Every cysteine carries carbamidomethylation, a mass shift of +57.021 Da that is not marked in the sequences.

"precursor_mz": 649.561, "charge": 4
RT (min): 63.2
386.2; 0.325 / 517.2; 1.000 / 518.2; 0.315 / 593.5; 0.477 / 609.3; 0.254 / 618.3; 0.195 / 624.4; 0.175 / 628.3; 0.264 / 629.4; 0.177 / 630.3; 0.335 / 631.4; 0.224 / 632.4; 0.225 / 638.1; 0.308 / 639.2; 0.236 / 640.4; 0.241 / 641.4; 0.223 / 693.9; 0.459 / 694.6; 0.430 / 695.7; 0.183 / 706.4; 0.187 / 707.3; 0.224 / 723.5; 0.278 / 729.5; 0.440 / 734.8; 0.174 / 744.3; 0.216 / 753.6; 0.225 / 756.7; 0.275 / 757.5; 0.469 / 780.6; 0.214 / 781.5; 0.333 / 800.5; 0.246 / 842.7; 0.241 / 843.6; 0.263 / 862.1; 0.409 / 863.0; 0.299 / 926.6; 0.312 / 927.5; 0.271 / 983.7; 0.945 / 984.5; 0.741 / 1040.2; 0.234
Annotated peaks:
mz,ion
386.2,y3
517.2,y4
518.2,y4 isotope
618.3,b17+++
630.3,y5
693.9,b19+++
744.3,y6
756.7,b14++
862.1,b16++
926.6,b17++
983.7,b18++
1040.2,b19++
Assignment: GMDMGAKVPDEHMIPIENLMNPR [0.90]
Modifications: none | Elemental formula: C109H179N31O34S4 | Theoretical neutral mass: 2594.2114 Da | Matched intensity: 38% | Backbone bonds with an ion: 6 of 22 | Organism: Mus musculus | Observed mass: 2594.215 Da

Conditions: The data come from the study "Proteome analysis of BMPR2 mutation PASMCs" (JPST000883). Sample species: Mus musculus. Recorded for this sample: material: pulmonary artery smooth muscle cells; treatment: hypoxia. Protein cleavage by trypsin. Mass spectrometer used: Orbitrap Fusion ETD. Expect fragment mass errors of up to 0.5 m/z.